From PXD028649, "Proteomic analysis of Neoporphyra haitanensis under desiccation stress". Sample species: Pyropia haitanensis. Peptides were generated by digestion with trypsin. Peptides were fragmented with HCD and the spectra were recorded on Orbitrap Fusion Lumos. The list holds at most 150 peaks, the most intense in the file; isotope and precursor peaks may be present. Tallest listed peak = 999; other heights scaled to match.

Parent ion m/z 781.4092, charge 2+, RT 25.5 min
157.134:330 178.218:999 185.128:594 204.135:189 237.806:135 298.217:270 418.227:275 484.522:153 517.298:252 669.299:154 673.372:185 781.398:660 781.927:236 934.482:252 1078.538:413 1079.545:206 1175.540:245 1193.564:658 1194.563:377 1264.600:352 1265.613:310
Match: IALADGSSSSGVVVDGK - 99%
Modifications: none
Molecular formula: C65H112N18O26
Theoretical neutral mass: 1560.7995 Da
Precursor mass error: +2.8 ppm
Explained intensity: 58%
Bond coverage: 8 of 16
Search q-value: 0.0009
From protein: Uncharacterized protein (I4F81_000713, A0ACC3BJF5)
Location: 328-344
Observed mass: 1560.804 Da
Order not fixed by the main ion series: I1-A2, G6-S7, S8-V12, V14-D15, G16-K17
Fragment matches:
y13 1193.564
b2 185.128
y12 1078.538
y13 isotope 1194.563
y14 1264.600
a2 157.134
y14 isotope 1265.613
y4 418.227
y5 517.298
y10 934.482
y12 isotope 1079.545
y2 204.135